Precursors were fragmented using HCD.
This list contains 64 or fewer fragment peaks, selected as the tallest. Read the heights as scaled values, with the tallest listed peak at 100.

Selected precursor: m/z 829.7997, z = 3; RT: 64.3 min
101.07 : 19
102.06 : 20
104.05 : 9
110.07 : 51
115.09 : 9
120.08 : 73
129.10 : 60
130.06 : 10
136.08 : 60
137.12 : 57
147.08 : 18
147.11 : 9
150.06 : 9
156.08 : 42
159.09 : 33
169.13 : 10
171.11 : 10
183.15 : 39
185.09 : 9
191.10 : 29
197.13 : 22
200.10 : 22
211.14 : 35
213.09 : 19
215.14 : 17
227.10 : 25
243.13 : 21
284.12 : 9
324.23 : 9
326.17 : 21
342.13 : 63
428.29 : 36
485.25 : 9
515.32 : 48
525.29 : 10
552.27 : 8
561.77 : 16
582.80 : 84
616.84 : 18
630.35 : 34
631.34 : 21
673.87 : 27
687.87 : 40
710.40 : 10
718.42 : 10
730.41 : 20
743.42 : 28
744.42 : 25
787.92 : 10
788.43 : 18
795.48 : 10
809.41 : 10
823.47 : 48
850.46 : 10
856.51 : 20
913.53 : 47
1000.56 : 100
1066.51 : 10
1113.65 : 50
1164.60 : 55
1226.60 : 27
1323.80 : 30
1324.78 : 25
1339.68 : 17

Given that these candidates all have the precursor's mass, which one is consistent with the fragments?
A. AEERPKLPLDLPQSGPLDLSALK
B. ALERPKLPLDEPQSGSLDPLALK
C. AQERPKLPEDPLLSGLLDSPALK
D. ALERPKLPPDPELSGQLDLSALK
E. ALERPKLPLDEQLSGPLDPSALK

Candidate C. Matches (b and y ions) = 6 for A, 6 for B, 21 for C, 1 for D and 4 for E.

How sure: very strong, 99%
What each peak is: 101.07 Q immonium | 102.06 E immonium | 129.10 y1-H2O | 147.11 y1 | 171.11 int GL | 183.15 int LP-CO | 185.09 int SP | 200.10 b2 | 211.14 int LP | 213.09 int DP | 227.10 int PE | 324.23 int PLL | 326.17 int DPL | 342.13 int PED | 428.29 y4 | 485.25 b4 | 515.32 y5 | 525.29 b9 2+ | 552.27 int PEDPL | 582.80 b10 2+ | 630.35 y6 | 631.34 b11 2+ | 687.87 b12 2+ | 710.40 b6 | 743.42 y7 | 744.42 b13 2+ | 787.92 b14 2+ | 788.43 b14 2+ isotope | 795.48 a7 | 823.47 b7 | 856.51 y8 | 913.53 y9 | 1000.56 y10 | 1113.65 y11 | 1164.60 b10 | 1323.80 y13